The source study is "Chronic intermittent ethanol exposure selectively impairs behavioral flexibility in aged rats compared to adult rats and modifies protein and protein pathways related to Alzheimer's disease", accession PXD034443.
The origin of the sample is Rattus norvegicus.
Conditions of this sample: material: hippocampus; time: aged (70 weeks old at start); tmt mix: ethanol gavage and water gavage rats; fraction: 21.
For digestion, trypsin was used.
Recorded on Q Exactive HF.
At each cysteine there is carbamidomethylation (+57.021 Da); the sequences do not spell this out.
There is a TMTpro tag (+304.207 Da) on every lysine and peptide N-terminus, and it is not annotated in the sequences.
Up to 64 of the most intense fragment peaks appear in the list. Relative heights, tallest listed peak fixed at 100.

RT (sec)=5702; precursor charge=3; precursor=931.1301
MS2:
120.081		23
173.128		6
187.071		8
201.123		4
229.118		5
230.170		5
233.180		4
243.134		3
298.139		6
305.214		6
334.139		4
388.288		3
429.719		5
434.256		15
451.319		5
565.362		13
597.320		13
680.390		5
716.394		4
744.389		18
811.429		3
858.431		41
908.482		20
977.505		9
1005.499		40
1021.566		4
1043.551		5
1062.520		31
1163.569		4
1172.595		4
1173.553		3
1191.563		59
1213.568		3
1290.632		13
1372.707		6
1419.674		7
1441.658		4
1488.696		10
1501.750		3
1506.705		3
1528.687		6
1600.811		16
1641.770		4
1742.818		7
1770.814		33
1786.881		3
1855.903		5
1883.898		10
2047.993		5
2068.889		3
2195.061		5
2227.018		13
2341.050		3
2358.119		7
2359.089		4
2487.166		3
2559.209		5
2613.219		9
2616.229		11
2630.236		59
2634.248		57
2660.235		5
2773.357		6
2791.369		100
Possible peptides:
- EYFGGFGEVESIELPMDNK plus a sodium ion in place of a proton (+21.982 Da), site not determined - 90%
Observed mass: 2790.368 Da
Fragment ions:
* 451.319 = y1
* 565.362 = y2
* 680.390 = y3
* 811.429 = y4
* 908.482 = y5
* 1021.566 = y6
* 1172.595 = y7
* 1372.707 = y9
* 1501.750 = y10
* 1600.811 = y11
* 1786.881 = y13
* 2047.993 = y16
* 2195.061 = y17
* 2358.119 = y18
* 434.256 = b1
* 597.320 = b2
* 744.389 = b3
* 858.431 = b5
* 1005.499 = b6
* 1062.520 = b7
* 1191.563 = b8
* 1290.632 = b9
* 1419.674 = b10
* 1506.705 = b11
* 1770.814 = b13
* 1883.898 = b14
* 2227.018 = b17
* 2341.050 = b18
* 1173.553 = b8-H2O
* 1488.696 = b11-H2O
* 716.394 = a3
* 977.505 = a6
* 1163.569 = a8
* 1742.818 = a13
* 1855.903 = a14
* 2791.369 = p
* 173.128 = SI-CO internal
* 187.071 = GE internal
* 201.123 = SI internal
* 229.118 = EV internal
* 334.139 = FGE internal
* 120.081 = imm F
* 305.214 = whole tag